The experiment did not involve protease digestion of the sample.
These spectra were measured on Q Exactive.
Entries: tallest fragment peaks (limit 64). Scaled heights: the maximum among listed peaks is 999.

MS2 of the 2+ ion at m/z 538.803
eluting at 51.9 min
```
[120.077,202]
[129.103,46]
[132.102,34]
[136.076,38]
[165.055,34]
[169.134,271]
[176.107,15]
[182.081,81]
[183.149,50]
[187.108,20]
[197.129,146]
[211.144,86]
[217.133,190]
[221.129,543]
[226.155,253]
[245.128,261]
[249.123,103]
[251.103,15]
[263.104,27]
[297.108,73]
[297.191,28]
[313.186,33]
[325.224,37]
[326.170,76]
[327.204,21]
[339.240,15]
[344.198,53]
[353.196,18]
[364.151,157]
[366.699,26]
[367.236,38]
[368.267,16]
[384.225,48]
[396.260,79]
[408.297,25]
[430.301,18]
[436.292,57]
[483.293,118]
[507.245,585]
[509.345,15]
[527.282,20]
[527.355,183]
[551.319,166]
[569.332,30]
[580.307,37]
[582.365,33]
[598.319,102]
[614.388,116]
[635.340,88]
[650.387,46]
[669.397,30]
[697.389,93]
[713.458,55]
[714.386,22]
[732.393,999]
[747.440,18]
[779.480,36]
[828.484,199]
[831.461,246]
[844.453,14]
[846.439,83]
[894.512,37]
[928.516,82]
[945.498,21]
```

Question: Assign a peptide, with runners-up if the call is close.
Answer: TFDVSPKAVL
Match confidence: 90%

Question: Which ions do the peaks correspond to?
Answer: y1 (132.102); a2 (221.129); b2 (249.123); int PKA (297.191); int SPK (313.186); b3 (364.151); int SPKA (384.225); int PKAV (396.260); y4 (430.301); y5 (527.355); y6 (614.388); y7 (713.458); y8 (828.484); b8 (846.439); b9 (945.498)
Probably mixed in: FPVPKPIDY (2+), giving y1 (182.081); b2 (245.128); y2 (297.108); b3 (344.198); y4 (507.245); y5 (635.340); y6 (732.393); b7 (779.480); y7 (831.461); b8 (894.512); y8 (928.516)